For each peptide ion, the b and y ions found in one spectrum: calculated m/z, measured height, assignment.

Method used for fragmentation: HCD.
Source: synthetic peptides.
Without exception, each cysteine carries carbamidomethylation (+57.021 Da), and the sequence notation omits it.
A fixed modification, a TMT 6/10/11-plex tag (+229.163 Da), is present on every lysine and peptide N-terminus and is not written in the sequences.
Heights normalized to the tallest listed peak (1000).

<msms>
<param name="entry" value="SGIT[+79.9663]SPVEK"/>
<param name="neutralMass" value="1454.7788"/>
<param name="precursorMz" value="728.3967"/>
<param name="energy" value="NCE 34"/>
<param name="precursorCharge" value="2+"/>
<MZ>317.202 374.224 376.276 487.308 505.318 604.387 701.440 788.472</MZ>
<int>310 320 840 560 340 100 980 1000</int>
<ion>"b1" "b2" "y1" "b3" "y2" "y3" "y4" "y5"</ion>
</msms>

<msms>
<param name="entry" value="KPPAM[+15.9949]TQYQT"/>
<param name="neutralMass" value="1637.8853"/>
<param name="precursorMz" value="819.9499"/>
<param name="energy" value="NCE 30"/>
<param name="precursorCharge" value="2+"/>
<MZ>248.124 411.187 500.307 550.831 587.428 614.860 696.391 760.421 852.571 999.606 1052.472 1100.654 1228.712 1391.776</MZ>
<int>90 50 40 40 1000 580 630 690 80 60 340 40 100 80</int>
<ion>"y2" "y3" "b5^2+" "b6^2+" "b1" "b7^2+" "b8^2+" "b9^2+" "b4" "b5" "y9" "b6" "b7" "b8"</ion>
</msms>

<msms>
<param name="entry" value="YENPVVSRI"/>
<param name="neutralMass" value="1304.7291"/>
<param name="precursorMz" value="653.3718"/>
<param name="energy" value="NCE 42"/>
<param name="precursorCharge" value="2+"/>
<MZ>132.102 288.203 375.235 393.234 474.303 522.276 587.825 636.319 670.425 733.372 784.468 832.440 913.510 931.509 1018.541</MZ>
<int>10 40 60 200 40 310 100 1000 130 100 110 180 60 60 40</int>
<ion>"y1" "y2" "y3" "b1" "y4" "b2" "b8^2+" "b3" "y6" "b4" "y7" "b5" "y8" "b6" "b7"</ion>
</msms>

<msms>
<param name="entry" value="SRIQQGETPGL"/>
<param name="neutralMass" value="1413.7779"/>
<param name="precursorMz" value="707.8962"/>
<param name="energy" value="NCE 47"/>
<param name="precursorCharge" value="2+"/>
<MZ>132.102 189.123 286.176 317.202 387.224 421.756 450.267 473.303 514.788 565.312 586.387 714.446 842.505 899.526 1028.569 1129.616</MZ>
<int>80 190 1000 160 60 110 230 230 320 30 170 130 50 70 140 10</int>
<ion>"y1" "y2" "y3" "b1" "y4" "b5^2+" "b6^2+" "b2" "b7^2+" "b8^2+" "b3" "b4" "b5" "b6" "b7" "b8"</ion>
</msms>

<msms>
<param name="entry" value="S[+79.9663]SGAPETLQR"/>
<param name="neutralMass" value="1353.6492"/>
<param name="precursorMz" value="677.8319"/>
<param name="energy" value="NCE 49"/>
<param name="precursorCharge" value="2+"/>
<MZ>175.119 303.178 397.169 416.262 517.309 541.222 612.259 646.352 743.405 814.442 838.355 871.463 958.495</MZ>
<int>1000 160 60 110 250 100 270 40 150 30 20 50 50</int>
<ion>"y1" "y2" "b1" "y3" "y4" "b3" "b4" "y5" "y6" "y7" "b6" "y8" "y9"</ion>
</msms>